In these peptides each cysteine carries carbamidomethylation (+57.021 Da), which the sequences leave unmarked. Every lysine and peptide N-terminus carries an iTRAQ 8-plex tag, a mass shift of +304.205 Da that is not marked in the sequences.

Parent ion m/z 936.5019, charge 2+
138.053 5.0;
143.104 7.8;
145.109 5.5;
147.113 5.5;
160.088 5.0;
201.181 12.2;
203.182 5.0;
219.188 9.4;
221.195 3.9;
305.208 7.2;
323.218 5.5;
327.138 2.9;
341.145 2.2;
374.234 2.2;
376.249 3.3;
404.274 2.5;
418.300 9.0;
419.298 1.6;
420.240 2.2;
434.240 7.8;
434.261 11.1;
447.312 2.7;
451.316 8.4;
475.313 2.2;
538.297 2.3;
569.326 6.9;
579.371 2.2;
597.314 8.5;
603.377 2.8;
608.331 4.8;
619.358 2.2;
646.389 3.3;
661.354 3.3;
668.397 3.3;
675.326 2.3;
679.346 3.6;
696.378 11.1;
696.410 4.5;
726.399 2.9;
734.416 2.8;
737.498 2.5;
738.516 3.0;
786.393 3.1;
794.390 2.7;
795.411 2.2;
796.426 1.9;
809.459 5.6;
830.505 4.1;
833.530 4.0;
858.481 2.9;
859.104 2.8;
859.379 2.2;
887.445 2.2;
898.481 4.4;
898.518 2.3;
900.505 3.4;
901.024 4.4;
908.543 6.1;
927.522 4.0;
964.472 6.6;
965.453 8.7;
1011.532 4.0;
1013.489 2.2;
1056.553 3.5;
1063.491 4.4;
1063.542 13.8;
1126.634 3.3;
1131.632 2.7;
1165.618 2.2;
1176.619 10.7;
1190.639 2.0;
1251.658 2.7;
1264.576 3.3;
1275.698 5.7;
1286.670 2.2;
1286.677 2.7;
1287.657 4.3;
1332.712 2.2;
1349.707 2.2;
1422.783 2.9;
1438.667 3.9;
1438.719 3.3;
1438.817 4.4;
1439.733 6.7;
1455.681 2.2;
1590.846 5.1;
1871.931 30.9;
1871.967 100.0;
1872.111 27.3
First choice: EYVIVGGGNAAGYAAR
Estimated confidence: strong, 90%
PTMs: only the fixed ones
Calculated monoisotopic mass: 1870.9844 Da
Bonds covered: 6 of 15
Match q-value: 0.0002
Stretches of unproven order: G6-N9, A10-R16
Annotation:
  679.346 y7
  964.472 y11
  1063.542 y12
  1176.619 y13
  1275.698 y14
  1438.719 y15
  434.261 b1
  597.314 b2
  696.378 b3
  809.459 b4
  908.543 b5
  569.326 a2
  668.397 a3

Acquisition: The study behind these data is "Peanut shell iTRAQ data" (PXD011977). Species: Arachis hypogaea. Sample details: run type: fraction series; material: shell; extract: high-pH reversed-phase peptide fraction; itraq channels: mixed treatment conditions. For digestion, trypsin was used. The measurements were made on TripleTOF 5600.